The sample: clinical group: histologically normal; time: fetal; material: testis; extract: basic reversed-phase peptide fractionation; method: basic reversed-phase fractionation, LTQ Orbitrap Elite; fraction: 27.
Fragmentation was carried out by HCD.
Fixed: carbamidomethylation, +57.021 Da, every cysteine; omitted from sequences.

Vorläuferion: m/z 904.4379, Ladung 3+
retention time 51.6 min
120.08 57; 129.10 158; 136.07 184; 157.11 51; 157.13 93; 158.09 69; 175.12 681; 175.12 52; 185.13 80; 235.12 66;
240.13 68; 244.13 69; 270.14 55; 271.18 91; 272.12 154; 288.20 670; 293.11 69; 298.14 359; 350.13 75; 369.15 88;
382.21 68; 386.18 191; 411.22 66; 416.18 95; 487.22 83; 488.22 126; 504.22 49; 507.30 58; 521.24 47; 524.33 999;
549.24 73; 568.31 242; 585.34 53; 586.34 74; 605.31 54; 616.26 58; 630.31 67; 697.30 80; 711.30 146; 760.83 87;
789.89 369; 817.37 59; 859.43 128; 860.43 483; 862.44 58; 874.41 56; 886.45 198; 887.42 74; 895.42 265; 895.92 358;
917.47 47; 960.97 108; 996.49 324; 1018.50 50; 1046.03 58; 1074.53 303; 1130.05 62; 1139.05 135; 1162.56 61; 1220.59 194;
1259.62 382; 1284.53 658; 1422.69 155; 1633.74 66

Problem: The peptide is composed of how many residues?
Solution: 25 residues in total.

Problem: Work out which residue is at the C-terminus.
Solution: Arginine [R].

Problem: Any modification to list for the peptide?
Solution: No modification to report.

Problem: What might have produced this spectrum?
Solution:
* DGVYEGVAIGGDRYPGSTFMDHVLR: high, 99%

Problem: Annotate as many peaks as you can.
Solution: [(120.08, "immonium F"), (136.07, "immonium Y"), (157.11, "y1-H2O"), (157.13, "internal-AI-CO"), (158.09, "y1-NH3"), (175.12, "y1"), (185.13, "internal-AI"), (244.13, "a3"), (271.18, "y2-NH3"), (272.12, "b3"), (288.20, "y2"), (293.11, "internal-YE"), (350.13, "internal-YEG"), (386.18, "internal-GGDR"), (507.30, "y4-NH3"), (524.33, "y4"), (630.31, "y11++"), (789.89, "y13++"), (895.42, "y16-H2O++"), (895.92, "y16-NH3++"), (917.47, "y7"), (960.97, "y17++"), (996.49, "y18++"), (1046.03, "y19++"), (1074.53, "y20++"), (1130.05, "y21-H2O++"), (1139.05, "y21++"), (1162.56, "y10"), (1220.59, "y22++"), (1259.62, "y11"), (1422.69, "y12")]

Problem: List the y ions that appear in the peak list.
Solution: y1, y2, y4, y7, y10, y11, y12, y13, y17, y18, y19, y20, y21 and y22.

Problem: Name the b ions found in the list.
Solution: b3.

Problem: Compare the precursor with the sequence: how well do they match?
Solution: Compared with the calculated m/z (904.4343), the error amounts to +4.0 ppm.